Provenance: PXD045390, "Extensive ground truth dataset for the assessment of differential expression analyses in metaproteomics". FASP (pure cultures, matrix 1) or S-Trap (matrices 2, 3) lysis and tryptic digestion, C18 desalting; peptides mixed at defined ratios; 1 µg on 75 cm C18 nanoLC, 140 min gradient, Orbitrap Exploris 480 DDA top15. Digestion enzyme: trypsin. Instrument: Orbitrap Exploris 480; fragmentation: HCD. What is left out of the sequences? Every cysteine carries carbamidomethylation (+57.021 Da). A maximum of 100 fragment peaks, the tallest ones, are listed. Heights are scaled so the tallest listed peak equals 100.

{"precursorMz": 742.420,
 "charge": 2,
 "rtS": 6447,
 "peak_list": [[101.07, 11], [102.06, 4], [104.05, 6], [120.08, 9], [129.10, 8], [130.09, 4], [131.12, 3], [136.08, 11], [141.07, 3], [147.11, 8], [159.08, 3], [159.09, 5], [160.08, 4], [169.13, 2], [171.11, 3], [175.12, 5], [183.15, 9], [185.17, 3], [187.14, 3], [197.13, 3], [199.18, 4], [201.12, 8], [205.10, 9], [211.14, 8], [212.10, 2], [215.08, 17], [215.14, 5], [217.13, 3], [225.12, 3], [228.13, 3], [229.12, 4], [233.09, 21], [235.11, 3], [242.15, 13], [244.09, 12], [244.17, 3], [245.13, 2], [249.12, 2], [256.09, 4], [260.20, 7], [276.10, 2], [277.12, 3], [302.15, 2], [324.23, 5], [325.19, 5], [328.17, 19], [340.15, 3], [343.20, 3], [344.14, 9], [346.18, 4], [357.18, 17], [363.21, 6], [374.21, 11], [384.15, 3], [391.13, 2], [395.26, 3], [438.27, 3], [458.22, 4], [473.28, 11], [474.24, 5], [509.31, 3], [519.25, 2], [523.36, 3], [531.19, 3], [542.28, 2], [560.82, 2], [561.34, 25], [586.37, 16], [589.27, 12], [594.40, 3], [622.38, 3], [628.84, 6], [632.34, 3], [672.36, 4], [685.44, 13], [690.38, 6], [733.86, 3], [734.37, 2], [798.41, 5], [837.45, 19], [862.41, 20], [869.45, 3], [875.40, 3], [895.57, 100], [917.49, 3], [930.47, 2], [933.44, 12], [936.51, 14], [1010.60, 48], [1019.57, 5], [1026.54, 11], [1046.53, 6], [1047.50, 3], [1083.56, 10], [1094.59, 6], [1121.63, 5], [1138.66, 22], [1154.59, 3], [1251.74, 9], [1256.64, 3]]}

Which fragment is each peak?
895.57 -> y9 | 1010.60 -> y10 | 1138.66 -> y11 | 233.09 -> b2 | 328.17 -> b3-H2O | 215.08 -> b2-H2O | 357.18 -> LQD internal | 586.37 -> y6 | 685.44 -> y7 | 242.15 -> LQ internal | 589.27 -> b5 | 244.09 -> QD internal | 374.21 -> y4 | 473.28 -> y5 | 101.07 -> immonium Q | 205.10 -> a2 | 183.15 -> PI-CO internal | 1251.74 -> y12 | 211.14 -> PI internal | 104.05 -> immonium M | 1121.63 -> y11-NH3 | 325.19 -> TLQ-H2O internal | 474.24 -> b4 | 175.12 -> y1 | 215.14 -> TL internal | 458.22 -> TLQD internal | 346.18 -> b3 | 343.20 -> TLQ internal | 197.13 -> TL-H2O internal | 187.14 -> TL-CO internal | 228.13 -> VGA internal | 560.82 -> y11-H2O++

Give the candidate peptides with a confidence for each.
MTLQDPIVIVGAAR
Estimated probability: 99%
Probable co-eluting peptide: GTDGAM[+15.9949]VFEPGFLK [z=2] - 147.11 -> y1 | 159.08 -> b2 | 260.20 -> y2 | 561.34 -> y5 | 690.38 -> y6 | 837.45 -> y7 | 936.51 -> y8 | 1083.56 -> y9 | 1154.59 -> y10